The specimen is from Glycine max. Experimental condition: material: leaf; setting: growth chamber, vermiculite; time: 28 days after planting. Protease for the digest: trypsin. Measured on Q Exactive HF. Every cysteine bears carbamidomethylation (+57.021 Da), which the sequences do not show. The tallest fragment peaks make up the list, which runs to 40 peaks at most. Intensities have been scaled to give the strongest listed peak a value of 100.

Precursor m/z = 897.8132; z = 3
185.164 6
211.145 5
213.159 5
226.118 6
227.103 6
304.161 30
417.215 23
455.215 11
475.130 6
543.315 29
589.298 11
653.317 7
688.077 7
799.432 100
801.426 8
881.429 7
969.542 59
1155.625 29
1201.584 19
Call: KESVVPISPEEVEIWGIPLLGDER, good
Modified residues: none | Precursor error: +0.4 ppm | Matched intensity: 77% | Bond coverage: 6 of 23 | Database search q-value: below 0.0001 | Protein match: CRAL-TRIO domain-containing protein (LOC100806382, I1KWA0) | Neutral mass: 2690.418 Da | Residues the ladder does not order: K1-V5, P6-I14, G16-I17, P18-L19, L20-D22, E23-R24
Assigned peaks: y2 at 304.161; y5 at 589.298; y7 at 799.432; y9 at 969.542; y10 at 1155.625; b5 at 543.315; PI internal at 211.145; PE internal at 227.103; PEEV internal at 455.215; PISPEE internal at 653.317